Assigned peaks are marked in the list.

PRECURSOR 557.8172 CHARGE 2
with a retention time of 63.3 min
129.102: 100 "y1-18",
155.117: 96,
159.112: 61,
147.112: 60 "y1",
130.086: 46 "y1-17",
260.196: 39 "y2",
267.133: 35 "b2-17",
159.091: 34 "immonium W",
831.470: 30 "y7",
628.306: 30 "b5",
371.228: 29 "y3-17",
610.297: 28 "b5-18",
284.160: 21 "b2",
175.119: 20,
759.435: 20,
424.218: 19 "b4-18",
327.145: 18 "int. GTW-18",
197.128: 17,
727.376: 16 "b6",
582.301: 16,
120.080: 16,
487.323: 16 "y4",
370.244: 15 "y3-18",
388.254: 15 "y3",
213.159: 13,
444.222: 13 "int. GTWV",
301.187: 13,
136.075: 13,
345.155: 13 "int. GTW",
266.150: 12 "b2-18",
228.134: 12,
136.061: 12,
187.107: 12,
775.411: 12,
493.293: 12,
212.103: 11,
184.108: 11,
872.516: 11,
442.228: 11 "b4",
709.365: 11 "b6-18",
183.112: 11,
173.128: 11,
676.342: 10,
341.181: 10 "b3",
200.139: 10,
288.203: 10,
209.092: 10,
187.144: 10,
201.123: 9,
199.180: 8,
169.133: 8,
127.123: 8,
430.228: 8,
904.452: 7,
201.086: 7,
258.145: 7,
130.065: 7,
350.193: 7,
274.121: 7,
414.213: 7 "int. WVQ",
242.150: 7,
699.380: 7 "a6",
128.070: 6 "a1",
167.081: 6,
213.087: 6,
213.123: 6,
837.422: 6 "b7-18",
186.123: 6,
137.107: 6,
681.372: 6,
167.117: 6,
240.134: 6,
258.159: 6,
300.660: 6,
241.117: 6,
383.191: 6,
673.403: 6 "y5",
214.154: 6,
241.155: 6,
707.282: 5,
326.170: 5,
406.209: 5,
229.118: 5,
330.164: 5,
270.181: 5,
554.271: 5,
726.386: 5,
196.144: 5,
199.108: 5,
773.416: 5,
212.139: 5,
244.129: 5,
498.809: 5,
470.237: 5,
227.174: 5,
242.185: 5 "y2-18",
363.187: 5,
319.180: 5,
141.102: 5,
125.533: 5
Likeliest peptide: [Delta:H(2)C(2)]-EKGTWVQLK
Certainty: very likely
Next best: none close
Modified residues: an acetaldehyde adduct on the N-terminus
Bonds covered: 7 of 8
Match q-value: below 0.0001
Organism: Homo sapiens
Stretches of unproven order: E1-K2

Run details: Sample source (organism): Homo sapiens. Experimental condition: strain: OCI-AML5; material: cells. Proteins were proteolysed with trypsin. Note that the data were acquired on Q Exactive HF with HCD fragmentation.